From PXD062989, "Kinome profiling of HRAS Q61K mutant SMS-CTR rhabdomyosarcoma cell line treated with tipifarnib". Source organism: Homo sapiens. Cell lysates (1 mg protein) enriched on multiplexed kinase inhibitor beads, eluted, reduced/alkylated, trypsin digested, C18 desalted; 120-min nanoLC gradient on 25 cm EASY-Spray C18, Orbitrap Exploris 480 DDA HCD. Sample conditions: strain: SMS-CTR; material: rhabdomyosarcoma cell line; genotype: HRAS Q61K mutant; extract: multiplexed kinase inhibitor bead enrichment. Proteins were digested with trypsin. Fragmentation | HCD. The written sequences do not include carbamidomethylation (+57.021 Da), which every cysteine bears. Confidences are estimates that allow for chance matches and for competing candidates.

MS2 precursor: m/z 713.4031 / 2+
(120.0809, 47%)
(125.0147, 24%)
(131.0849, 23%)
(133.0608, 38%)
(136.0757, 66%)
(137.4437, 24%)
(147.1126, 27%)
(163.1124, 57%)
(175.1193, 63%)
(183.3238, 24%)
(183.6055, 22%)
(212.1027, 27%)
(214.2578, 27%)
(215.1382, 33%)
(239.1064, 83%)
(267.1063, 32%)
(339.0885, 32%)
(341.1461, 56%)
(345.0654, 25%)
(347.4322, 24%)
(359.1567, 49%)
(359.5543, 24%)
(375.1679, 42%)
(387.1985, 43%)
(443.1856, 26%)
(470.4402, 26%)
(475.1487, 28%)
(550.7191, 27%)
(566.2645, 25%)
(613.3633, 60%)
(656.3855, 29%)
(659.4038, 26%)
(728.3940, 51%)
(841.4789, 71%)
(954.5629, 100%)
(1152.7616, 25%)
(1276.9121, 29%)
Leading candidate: ETQILLDLLPDR
Confidence: 99%
Next best: none
Calculated monoisotopic mass: 1424.7875 Da
Error: +2.9 ppm
Share of listed intensity explained: 34%
Bond coverage: 7 of 11
Protein match: N6-Methyl-AMP deaminase (MAPDA, Q6DHV7)
Protein positions: 218-229
Neutral mass: 1424.792 Da
Order not shown by the fragments: E1-Q3, P10-D11
Assignments:
175.1193: y1 +R
387.1985: y3 +PD
613.3633: y5 +LL
728.3940: y6 +D
841.4789: y7 +L
954.5629: y8 +L
359.1567: b3 +ETQ
341.1461: b3-H2O